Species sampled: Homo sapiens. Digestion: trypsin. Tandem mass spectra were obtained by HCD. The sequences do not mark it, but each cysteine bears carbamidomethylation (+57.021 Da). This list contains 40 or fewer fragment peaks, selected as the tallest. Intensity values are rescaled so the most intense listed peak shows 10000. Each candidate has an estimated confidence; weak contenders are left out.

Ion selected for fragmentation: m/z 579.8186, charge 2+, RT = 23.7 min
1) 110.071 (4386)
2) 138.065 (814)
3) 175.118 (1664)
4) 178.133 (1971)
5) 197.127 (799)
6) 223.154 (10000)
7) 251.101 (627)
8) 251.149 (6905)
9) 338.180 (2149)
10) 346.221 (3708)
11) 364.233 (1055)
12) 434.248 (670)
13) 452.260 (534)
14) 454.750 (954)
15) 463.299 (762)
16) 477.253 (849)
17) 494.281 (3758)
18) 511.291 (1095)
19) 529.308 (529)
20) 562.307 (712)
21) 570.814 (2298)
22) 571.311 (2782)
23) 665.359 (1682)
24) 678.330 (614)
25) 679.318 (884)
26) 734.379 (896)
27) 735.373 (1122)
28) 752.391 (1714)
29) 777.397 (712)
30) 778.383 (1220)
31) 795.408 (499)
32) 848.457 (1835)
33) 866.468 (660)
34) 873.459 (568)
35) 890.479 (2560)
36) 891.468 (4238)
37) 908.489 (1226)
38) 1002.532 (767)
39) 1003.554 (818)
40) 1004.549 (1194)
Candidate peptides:
1. HILVSDRYR (very high, 99%)
Modifications: none
Chemical formula: C51H83N17O14
Bonds covered: 7 of 8
Protein: Carbohydrate sulfotransferase 14 (CHST14, Q8NCH0)
Taxon: Homo sapiens
Order not shown by the fragments: S5-D6
Annotated peaks:
| m/z | ion |
|---|---|
| 110.071 | immonium H |
| 175.118 | y1+ |
| 223.154 | a2+ |
| 251.149 | b2+ |
| 338.180 | y2+ |
| 346.221 | b3-H2O+ |
| 364.233 | b3+ |
| 454.750 | y7++ |
| 463.299 | b4+ |
| 477.253 | y3-NH3+ |
| 494.281 | y3+ |
| 511.291 | y8++ |
| 570.814 | precursor-H2O++ |
| 571.311 | precursor-NH3++ |
| 665.359 | b6+ |
| 678.330 | y5-H2O+ |
| 679.318 | y5-NH3+ |
| 777.397 | y6-H2O+ |
| 778.383 | y6-NH3+ |
| 795.408 | y6+ |
| 890.479 | y7-H2O+ |
| 891.468 | y7-NH3+ |
| 908.489 | y7+ |
| 1003.554 | y8-H2O+ |
| 1004.549 | y8-NH3+ |